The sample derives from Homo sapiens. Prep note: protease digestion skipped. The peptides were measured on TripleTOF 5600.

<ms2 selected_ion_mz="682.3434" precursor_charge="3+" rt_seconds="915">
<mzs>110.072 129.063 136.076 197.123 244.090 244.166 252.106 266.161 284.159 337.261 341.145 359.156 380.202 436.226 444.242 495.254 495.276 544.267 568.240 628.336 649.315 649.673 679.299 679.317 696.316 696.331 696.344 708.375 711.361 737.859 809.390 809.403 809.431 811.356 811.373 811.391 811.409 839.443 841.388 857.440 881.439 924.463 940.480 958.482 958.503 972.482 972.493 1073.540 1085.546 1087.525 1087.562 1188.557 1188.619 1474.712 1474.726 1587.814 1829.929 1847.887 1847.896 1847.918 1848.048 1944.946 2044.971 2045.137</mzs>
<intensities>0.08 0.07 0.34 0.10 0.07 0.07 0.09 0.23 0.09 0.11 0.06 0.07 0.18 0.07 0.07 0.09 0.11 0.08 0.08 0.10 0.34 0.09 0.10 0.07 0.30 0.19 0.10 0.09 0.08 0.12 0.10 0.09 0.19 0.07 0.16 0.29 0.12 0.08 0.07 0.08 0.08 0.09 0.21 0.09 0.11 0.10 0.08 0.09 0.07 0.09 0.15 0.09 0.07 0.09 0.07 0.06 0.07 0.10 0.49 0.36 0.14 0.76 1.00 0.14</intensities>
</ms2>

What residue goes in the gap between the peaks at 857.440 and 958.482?
Peak-to-peak difference 101.042; matches threonine (T), residue mass 101.048.

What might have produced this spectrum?
VPSSSLGTQTYICNVNHKP
Match probability: 0.99
Next best: none found

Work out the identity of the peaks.
110.072 [immonium H] | 136.076 [immonium Y] | 197.123 [b2] | 244.166 [y2] | 284.159 [b3] | 359.156 [int PSSS] | 380.202 [int NHK] | 495.276 [y4] | 544.267 [y9^2+] | 628.336 [b7] | 649.315 [y18^3+] | 708.375 [y6] | 711.361 [b8-18] | 737.859 [y13^2+] | 811.391 [y7] | 839.443 [b9-18] | 857.440 [b9] | 881.439 [y16^2+] | 924.463 [y8] | 940.480 [b10-18] | 958.482 [b10] | 1087.525 [y9] | 1188.557 [y10] | 1474.712 [y13] | 1587.814 [y14]